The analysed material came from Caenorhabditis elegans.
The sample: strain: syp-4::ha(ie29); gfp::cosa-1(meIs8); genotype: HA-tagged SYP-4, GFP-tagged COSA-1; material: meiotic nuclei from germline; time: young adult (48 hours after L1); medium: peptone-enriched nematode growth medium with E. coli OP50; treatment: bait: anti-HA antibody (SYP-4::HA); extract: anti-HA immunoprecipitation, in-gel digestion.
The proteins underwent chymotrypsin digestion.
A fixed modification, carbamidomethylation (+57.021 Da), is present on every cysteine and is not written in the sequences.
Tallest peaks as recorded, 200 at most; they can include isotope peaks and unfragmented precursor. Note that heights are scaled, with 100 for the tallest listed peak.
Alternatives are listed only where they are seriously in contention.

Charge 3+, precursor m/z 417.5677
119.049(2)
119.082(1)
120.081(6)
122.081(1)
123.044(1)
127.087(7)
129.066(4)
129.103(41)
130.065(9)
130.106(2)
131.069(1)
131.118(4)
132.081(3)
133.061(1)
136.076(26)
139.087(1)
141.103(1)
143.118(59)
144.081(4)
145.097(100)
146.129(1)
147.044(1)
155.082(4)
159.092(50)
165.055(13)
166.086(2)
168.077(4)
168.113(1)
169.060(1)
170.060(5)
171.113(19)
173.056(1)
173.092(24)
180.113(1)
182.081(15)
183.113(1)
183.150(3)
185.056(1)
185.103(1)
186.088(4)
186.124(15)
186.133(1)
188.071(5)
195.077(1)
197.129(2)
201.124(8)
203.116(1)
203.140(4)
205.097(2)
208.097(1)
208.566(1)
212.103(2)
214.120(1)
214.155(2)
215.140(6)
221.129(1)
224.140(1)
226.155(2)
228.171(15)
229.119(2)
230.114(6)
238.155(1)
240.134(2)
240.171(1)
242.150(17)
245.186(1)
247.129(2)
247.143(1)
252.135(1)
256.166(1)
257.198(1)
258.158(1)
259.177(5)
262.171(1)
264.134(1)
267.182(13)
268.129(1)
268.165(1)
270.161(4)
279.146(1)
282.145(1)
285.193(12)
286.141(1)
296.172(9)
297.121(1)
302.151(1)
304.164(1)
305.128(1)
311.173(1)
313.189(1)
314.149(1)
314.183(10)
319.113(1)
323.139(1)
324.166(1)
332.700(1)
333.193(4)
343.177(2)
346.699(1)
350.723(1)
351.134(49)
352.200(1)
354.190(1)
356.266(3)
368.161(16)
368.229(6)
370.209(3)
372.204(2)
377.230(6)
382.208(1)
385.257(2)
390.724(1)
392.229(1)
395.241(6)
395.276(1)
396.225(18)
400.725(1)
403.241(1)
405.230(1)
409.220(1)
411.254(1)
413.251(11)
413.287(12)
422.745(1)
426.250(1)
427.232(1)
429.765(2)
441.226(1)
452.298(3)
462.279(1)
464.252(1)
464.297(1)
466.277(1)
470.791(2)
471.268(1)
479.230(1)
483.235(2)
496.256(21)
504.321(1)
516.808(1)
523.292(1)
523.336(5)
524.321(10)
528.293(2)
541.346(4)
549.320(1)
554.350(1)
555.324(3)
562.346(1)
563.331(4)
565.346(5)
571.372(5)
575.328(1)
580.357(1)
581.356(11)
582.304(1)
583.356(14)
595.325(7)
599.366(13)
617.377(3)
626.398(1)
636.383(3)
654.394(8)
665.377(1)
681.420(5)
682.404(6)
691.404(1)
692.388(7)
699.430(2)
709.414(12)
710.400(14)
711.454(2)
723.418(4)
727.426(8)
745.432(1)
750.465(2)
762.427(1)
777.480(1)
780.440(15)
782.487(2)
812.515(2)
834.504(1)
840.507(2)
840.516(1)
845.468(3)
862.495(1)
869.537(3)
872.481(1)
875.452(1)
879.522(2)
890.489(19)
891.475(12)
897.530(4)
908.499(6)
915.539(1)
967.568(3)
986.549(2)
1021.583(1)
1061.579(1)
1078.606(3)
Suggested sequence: TAGLQGKVKWY (very strong)
Modified residues: none
Calculated monoisotopic mass: 1249.6819 Da
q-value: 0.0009
Identified fragments: 182.081 y(1); 368.161 y(2); 496.256 y(3); 595.325 y(4); 723.418 y(5); 780.440 y(6); 390.724 y(6)^2; 908.499 y(7); 1021.583 y(8); 1078.606 y(9); 575.328 y(10)^2; 173.092 b(2); 230.114 b(3); 479.230 y(3)-NH3; 382.208 y(6)-NH3^2; 891.475 y(7)-NH3; 1061.579 y(9)-NH3; 155.082 b(2)-H2O; 212.103 b(3)-H2O; 145.097 a(2); 242.150 int(AGL); 285.193 int(GKV); 314.183 int(QGK); 356.266 int(KVK); 370.209 int(AGLQ); 413.251 int(QGKV); 413.287 int(GKVK); 136.076 immonium Y; 159.092 immonium W